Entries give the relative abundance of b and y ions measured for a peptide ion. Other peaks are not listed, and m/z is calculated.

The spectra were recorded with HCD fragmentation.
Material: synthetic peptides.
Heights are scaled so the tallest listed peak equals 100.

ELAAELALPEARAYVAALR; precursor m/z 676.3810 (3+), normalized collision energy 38
m/z = 175.12 | int = 52 | annotation = y1
m/z = 243.13 | int = 60 | annotation = b2
m/z = 288.20 | int = 8 | annotation = y2
m/z = 314.17 | int = 35 | annotation = b3
m/z = 385.21 | int = 16 | annotation = b4
m/z = 430.28 | int = 4 | annotation = y4
m/z = 495.80 | int = 46 | annotation = y9(2+)
m/z = 514.25 | int = 4 | annotation = b5
m/z = 529.35 | int = 4 | annotation = y5
m/z = 608.84 | int = 61 | annotation = y11(2+)
m/z = 665.39 | int = 38 | annotation = y12(2+)
m/z = 692.41 | int = 6 | annotation = y6
m/z = 700.90 | int = 100 | annotation = y13(2+)
m/z = 757.45 | int = 88 | annotation = y14(2+)
m/z = 763.45 | int = 12 | annotation = y7
m/z = 821.97 | int = 64 | annotation = y15(2+)
m/z = 857.49 | int = 62 | annotation = y16(2+)
m/z = 893.00 | int = 75 | annotation = y17(2+)

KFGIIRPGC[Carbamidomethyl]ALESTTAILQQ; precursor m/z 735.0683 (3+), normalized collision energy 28
m/z = 147.08 | int = 38 | annotation = y1
m/z = 275.14 | int = 13 | annotation = y2
m/z = 276.17 | int = 2 | annotation = b2
m/z = 388.22 | int = 7 | annotation = y3
m/z = 550.81 | int = 2 | annotation = b10(2+)
m/z = 559.36 | int = 2 | annotation = b5
m/z = 671.87 | int = 5 | annotation = b12(2+)
m/z = 715.38 | int = 3 | annotation = b13(2+)
m/z = 765.91 | int = 5 | annotation = b14(2+)
m/z = 816.43 | int = 10 | annotation = b15(2+)
m/z = 851.95 | int = 89 | annotation = b16(2+)
m/z = 908.49 | int = 100 | annotation = b17(2+)
m/z = 964.52 | int = 2 | annotation = y18(2+)
m/z = 965.03 | int = 35 | annotation = b18(2+)
m/z = 1029.06 | int = 18 | annotation = b19(2+)
m/z = 1029.57 | int = 18 | annotation = b9

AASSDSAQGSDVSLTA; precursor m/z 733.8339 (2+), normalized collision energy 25
m/z = 143.08 | int = 6 | annotation = b2
m/z = 191.10 | int = 100 | annotation = y2
m/z = 230.11 | int = 7 | annotation = b3
m/z = 304.19 | int = 7 | annotation = y3
m/z = 317.15 | int = 2 | annotation = b4
m/z = 391.22 | int = 5 | annotation = y4
m/z = 432.17 | int = 10 | annotation = b5
m/z = 519.20 | int = 7 | annotation = b6
m/z = 590.24 | int = 11 | annotation = b7
m/z = 605.31 | int = 2 | annotation = y6
m/z = 718.30 | int = 23 | annotation = b8
m/z = 749.37 | int = 6 | annotation = y8
m/z = 775.32 | int = 4 | annotation = b9
m/z = 862.35 | int = 5 | annotation = b10
m/z = 877.43 | int = 6 | annotation = y9
m/z = 977.38 | int = 13 | annotation = b11
m/z = 1035.50 | int = 1 | annotation = y11
m/z = 1076.45 | int = 15 | annotation = b12
m/z = 1163.48 | int = 19 | annotation = b13
m/z = 1276.57 | int = 13 | annotation = b14

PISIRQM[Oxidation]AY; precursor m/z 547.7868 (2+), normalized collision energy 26
m/z = 182.08 | int = 5 | annotation = y1
m/z = 211.14 | int = 28 | annotation = b2
m/z = 253.12 | int = 3 | annotation = y2
m/z = 298.18 | int = 6 | annotation = b3
m/z = 400.15 | int = 1 | annotation = y3
m/z = 411.26 | int = 1 | annotation = b4
m/z = 421.73 | int = 13 | annotation = b7(2+)
m/z = 457.25 | int = 26 | annotation = b8(2+)
m/z = 499.26 | int = 2 | annotation = y8(2+)
m/z = 528.21 | int = 1 | annotation = y4
m/z = 567.36 | int = 3 | annotation = b5
m/z = 684.31 | int = 8 | annotation = y5
m/z = 695.42 | int = 2 | annotation = b6
m/z = 797.40 | int = 7 | annotation = y6
m/z = 842.46 | int = 3 | annotation = b7
m/z = 884.43 | int = 100 | annotation = y7
m/z = 913.49 | int = 4 | annotation = b8
m/z = 997.51 | int = 16 | annotation = y8

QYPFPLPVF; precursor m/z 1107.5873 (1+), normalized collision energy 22
m/z = 292.13 | int = 5 | annotation = b2
m/z = 362.21 | int = 59 | annotation = y3
m/z = 389.18 | int = 5 | annotation = b3
m/z = 536.25 | int = 8 | annotation = b4
m/z = 572.34 | int = 100 | annotation = y5
m/z = 746.39 | int = 49 | annotation = b6
m/z = 816.47 | int = 92 | annotation = y7
m/z = 942.51 | int = 7 | annotation = b8

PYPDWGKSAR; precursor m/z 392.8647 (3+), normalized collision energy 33
m/z = 175.12 | int = 33 | annotation = y1
m/z = 231.15 | int = 2 | annotation = y4(2+)
m/z = 246.16 | int = 7 | annotation = y2
m/z = 259.66 | int = 4 | annotation = y5(2+)
m/z = 261.12 | int = 21 | annotation = b2
m/z = 333.19 | int = 49 | annotation = y3
m/z = 352.70 | int = 38 | annotation = y6(2+)
m/z = 410.21 | int = 25 | annotation = y7(2+)
m/z = 458.74 | int = 77 | annotation = y8(2+)
m/z = 461.28 | int = 23 | annotation = y4
m/z = 473.20 | int = 1 | annotation = b4
m/z = 518.30 | int = 100 | annotation = y5
m/z = 540.27 | int = 7 | annotation = y9(2+)
m/z = 704.38 | int = 79 | annotation = y6
m/z = 819.41 | int = 64 | annotation = y7
m/z = 916.46 | int = 6 | annotation = y8

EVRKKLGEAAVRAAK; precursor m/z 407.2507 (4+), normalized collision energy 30
m/z = 147.11 | int = 17 | annotation = y1
m/z = 218.15 | int = 5 | annotation = y2
m/z = 289.19 | int = 8 | annotation = y3
m/z = 308.20 | int = 6 | annotation = y6(2+)
m/z = 321.21 | int = 27 | annotation = b5(2+)
m/z = 329.20 | int = 5 | annotation = y10(3+)
m/z = 343.72 | int = 35 | annotation = y7(2+)
m/z = 371.90 | int = 10 | annotation = y11(3+)
m/z = 377.75 | int = 39 | annotation = b6(2+)
m/z = 385.22 | int = 8 | annotation = b3
m/z = 406.26 | int = 9 | annotation = b7(2+)
m/z = 408.24 | int = 10 | annotation = y8(2+)
m/z = 414.59 | int = 6 | annotation = y12(3+)
m/z = 436.75 | int = 100 | annotation = y9(2+)
m/z = 445.29 | int = 7 | annotation = y4
m/z = 446.61 | int = 20 | annotation = b12(3+)
m/z = 466.63 | int = 13 | annotation = y13(3+)
m/z = 470.28 | int = 18 | annotation = b13(3+)
m/z = 470.78 | int = 9 | annotation = b8(2+)
m/z = 493.29 | int = 46 | annotation = y10(2+)
m/z = 493.96 | int = 73 | annotation = b14(3+)
m/z = 499.65 | int = 19 | annotation = y14(3+)
m/z = 506.30 | int = 13 | annotation = b9(2+)
m/z = 513.31 | int = 39 | annotation = b4
m/z = 541.82 | int = 16 | annotation = b10(2+)
m/z = 544.36 | int = 21 | annotation = y5
m/z = 557.34 | int = 5 | annotation = y11(2+)
m/z = 615.39 | int = 28 | annotation = y6
m/z = 641.41 | int = 16 | annotation = b5
m/z = 669.40 | int = 6 | annotation = b12(2+)
m/z = 686.43 | int = 27 | annotation = y7
m/z = 872.49 | int = 14 | annotation = y9